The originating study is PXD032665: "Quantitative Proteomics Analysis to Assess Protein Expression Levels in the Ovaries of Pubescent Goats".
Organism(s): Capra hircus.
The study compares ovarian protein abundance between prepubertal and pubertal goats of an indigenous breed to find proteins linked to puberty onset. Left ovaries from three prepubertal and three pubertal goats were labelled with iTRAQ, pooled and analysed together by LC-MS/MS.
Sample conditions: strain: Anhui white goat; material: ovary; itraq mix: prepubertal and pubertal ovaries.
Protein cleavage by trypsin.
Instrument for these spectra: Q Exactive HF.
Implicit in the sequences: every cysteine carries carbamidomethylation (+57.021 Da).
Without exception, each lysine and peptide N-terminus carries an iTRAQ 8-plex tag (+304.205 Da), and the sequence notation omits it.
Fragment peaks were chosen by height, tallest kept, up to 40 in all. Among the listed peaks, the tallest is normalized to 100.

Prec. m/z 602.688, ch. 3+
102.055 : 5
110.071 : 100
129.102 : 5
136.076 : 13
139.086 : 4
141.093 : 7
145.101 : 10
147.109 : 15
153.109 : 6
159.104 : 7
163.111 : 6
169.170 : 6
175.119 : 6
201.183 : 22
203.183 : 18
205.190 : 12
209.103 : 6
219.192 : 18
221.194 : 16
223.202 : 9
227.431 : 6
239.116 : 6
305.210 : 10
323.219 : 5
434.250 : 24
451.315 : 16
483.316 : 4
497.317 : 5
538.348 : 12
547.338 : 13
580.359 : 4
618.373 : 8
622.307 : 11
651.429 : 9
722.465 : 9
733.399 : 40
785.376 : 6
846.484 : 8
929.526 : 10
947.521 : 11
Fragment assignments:
y_1	451.32
y_2	538.35
y_3	651.43
y_4	722.47
b_1	434.25
b_2	547.34
b_3	618.37
b_4	733.40
b_5	846.48
b_6	947.52
b_6-H2O	929.53
int. HA	209.10
imm(E)	102.06
imm(H)	110.07
tag ion	305.21
Best match: EIADITHALSK [firm]
Theoretical neutral mass: 1805.0508 Da
Explained intensity: 55%
Neutral mass: 1805.042 Da
Order not fixed by the main ion series: none